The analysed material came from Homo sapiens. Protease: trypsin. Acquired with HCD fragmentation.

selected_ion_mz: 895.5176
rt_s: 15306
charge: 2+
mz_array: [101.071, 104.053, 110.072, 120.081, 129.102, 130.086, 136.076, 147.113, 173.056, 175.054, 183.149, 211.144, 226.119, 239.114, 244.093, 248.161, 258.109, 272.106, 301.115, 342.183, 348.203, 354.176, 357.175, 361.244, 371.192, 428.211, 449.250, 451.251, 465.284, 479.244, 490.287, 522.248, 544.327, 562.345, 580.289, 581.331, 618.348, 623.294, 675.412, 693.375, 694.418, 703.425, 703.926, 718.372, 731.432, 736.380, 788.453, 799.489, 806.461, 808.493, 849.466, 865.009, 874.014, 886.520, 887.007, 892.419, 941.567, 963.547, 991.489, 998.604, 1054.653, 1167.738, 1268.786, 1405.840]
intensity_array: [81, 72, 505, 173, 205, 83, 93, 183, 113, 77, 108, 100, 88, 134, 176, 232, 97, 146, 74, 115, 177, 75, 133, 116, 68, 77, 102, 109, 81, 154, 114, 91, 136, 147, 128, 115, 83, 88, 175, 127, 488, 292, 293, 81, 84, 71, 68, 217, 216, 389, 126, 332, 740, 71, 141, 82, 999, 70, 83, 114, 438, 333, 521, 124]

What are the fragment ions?
147.113 is y1; 248.161 is y2; 361.244 is y3; 490.287 is y4; 618.348 is y5; 731.432 is y6; 941.567 is y8; 1054.653 is y9; 1167.738 is y10; 1268.786 is y11; 1405.840 is y12; 703.425 is y12++; 808.493 is y14++; 175.054 is b1; 272.106 is b2; 522.248 is b4; 623.294 is b5; 736.380 is b6; 849.466 is b7; 129.102 is y1-H2O; 130.086 is y1-NH3; 694.418 is y12-H2O++; 799.489 is y14-H2O++; 718.372 is b6-H2O; 886.520 is precursor-H2O++; 887.007 is precursor-NH3++; 183.149 is int PL-CO; 211.144 is int PL; 239.114 is int HT; 258.109 is int QE; 348.203 is int PLH; 371.192 is int LQE; 449.250 is int PLHT; 465.284 is int LHTI; 581.331 is int PLLQE; 101.071 is imm Q; 104.053 is imm M; 110.072 is imm H; 703.926 is y12++ M+1

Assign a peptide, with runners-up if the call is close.
  (+43.01)-MPLHTIIPLLQELTK - 99%